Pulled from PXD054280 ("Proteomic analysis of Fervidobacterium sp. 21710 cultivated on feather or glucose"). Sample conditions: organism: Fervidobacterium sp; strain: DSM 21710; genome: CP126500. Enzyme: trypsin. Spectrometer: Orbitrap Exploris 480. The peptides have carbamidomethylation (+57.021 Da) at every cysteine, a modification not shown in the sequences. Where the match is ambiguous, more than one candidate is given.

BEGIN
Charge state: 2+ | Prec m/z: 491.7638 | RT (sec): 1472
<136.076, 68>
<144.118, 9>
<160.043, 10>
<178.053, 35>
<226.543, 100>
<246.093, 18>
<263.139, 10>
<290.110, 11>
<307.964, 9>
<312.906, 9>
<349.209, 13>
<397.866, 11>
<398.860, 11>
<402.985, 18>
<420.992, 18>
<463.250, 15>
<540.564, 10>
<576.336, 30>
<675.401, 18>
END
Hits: {"GSYVINTTK": "almost certain, 99%"}
Chemical formula: C43H71N11O15
Calculated monoisotopic mass: 981.5131 Da
Bond coverage: 4 of 8
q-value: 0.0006
From protein: Elongation factor G (fusA, A0A172T0X1)
Residues: 340-348
Measured neutral mass: 981.513 Da
Order taken from the database: G1-Y3, T7-K9
Ion assignments: 349.209 y(3); 463.250 y(4); 576.336 y(5); 675.401 y(6); 290.110 b(3)-H2O; 136.076 imm(Y)